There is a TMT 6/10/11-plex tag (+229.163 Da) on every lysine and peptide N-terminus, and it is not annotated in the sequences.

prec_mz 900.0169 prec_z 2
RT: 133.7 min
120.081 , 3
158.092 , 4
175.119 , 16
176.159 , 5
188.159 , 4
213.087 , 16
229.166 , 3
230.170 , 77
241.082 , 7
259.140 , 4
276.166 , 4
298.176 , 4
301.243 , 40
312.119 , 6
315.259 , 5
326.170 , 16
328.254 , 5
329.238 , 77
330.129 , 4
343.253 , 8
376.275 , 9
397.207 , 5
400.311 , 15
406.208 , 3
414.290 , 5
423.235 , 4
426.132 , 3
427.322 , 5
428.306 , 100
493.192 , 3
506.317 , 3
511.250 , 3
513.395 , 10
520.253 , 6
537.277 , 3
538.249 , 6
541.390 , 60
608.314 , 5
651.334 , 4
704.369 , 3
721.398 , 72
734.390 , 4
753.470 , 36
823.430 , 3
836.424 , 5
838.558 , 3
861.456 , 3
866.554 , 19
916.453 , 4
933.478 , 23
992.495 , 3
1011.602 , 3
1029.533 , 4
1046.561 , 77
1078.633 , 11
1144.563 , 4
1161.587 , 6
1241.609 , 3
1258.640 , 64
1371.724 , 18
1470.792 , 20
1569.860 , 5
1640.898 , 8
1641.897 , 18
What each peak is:
m/z 175.12: y1+ +R
m/z 276.17: y2+ +T
m/z 423.24: y3+ +F
m/z 537.28: y4+ +N
m/z 608.31: y5+ +A
m/z 721.40: y6+ +I
m/z 836.42: y7+ +D
m/z 933.48: y8+ +P
m/z 1046.56: y9+ +L
m/z 1161.59: y10+ +D
m/z 1258.64: y11+ +P
m/z 1371.72: y12+ +L
m/z 1470.79: y13+ +V
m/z 329.24: b1+ +V
m/z 428.31: b2+ +V
m/z 541.39: b3+ +L
m/z 753.47: b5+ +PD
m/z 866.55: b6+ +L
m/z 1078.63: b8+ +PD
m/z 158.09: y1-NH3+
m/z 259.14: y2-NH3+
m/z 406.21: y3-NH3+
m/z 520.25: y4-NH3+
m/z 704.37: y6-NH3+
m/z 916.45: y8-NH3+
m/z 1029.53: y9-NH3+
m/z 1144.56: y10-NH3+
m/z 1241.61: y11-NH3+
m/z 301.24: a1+
m/z 400.31: a2+
m/z 513.40: a3+
m/z 838.56: a6+
m/z 213.09: int. PD
m/z 326.17: int. LPD
m/z 397.21: int. PDIA
m/z 511.25: int. PDIAN
m/z 538.25: int. PDLPD
m/z 651.33: int. PDLPDI
m/z 120.08: imm. F
m/z 230.17: tag ion
Proposed peptides:
  VVLPDLPDIANFTR [secure]
Molecular formula: C80[13C]4H136N19[15N]O23; Share of listed intensity explained: 87%; Measured neutral mass: 1798.019 Da; Order taken from the database: none

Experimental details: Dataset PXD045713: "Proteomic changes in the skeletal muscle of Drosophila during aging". The specimen is from Drosophila melanogaster. Recorded for this sample: run type: fraction series; strain: w1118; material: thorax (skeletal muscle), male; mixed conditions: age 1 week and 8 weeks; fraction: 6. enzyme=trypsin. Instrument: Orbitrap Fusion, HCD.